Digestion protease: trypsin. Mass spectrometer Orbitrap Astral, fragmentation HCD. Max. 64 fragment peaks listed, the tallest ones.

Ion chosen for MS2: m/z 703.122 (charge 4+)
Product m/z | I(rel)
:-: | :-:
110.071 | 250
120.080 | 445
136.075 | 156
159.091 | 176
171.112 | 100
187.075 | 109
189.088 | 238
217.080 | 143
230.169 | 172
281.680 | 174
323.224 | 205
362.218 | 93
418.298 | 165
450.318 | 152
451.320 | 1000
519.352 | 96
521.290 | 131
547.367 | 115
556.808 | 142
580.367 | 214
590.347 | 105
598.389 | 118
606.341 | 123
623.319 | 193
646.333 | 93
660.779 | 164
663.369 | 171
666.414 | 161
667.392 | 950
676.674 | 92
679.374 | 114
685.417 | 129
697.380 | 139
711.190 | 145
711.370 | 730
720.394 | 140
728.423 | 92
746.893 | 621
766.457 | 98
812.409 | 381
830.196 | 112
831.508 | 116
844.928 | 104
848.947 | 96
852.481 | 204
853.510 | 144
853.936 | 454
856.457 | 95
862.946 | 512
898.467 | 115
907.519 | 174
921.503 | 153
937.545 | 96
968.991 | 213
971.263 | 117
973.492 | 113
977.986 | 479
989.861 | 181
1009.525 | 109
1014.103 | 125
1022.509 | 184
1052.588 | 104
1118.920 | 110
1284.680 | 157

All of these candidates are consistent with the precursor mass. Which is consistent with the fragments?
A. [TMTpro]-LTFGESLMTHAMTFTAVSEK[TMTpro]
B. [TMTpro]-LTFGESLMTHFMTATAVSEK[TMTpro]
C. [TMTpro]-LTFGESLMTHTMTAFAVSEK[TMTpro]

[TMTpro]-LTFGESLMTHAMTFTAVSEK[TMTpro], option A. Compare the matched b and y ions: 15 for A, 12 for B and 12 for C.

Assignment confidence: 0.99
Explained peaks: y1 = 451.320; y3 = 667.392; b10 2+ = 711.370; b11 2+ = 746.893; b13 2+ = 862.946; b15-H2O 2+ = 977.986; b13-H2O 2+ = 853.936; F immonium = 120.080; b12 2+ = 812.409; H immonium = 110.071; internal ES-CO = 189.088; y2 = 580.367; b5 = 852.481; b16 2+ = 1022.509; y2-H2O 2+ = 281.680; b1 = 418.298; b3 = 666.414; b9 = 1284.680; b6-H2O = 921.503; internal ES = 217.080; b7 = 1052.588; internal AV = 171.112; y4 = 766.457; b2 = 519.352